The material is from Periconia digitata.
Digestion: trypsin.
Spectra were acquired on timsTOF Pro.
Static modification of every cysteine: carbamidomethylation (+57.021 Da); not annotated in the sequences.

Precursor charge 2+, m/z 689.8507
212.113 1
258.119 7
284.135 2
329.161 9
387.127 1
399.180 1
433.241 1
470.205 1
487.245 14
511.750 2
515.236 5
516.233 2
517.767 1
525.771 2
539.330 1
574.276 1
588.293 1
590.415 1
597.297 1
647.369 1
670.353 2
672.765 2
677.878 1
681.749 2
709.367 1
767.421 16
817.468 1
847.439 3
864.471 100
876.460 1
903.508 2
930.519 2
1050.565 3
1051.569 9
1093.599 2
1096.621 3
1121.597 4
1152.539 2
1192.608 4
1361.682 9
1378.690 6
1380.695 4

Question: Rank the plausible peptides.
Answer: WAAWPPMPAPVR, 0.99

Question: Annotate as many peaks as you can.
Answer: 258.119 b2, 329.161 b3, 487.245 a4, 515.236 b4, 525.771 y9^2+, 539.330 y5, 767.421 y7, 847.439 y8-17, 864.471 y8, 1050.565 y9, 1121.597 y10, 1192.608 y11

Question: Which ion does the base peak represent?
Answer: m/z 864.471 is due to y8, that is, the last 8 residues (PPMPAPVR), charge 1+.

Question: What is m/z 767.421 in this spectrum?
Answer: m/z 767.421 represents y7, namely the last 7 residues (PMPAPVR), charge 1+.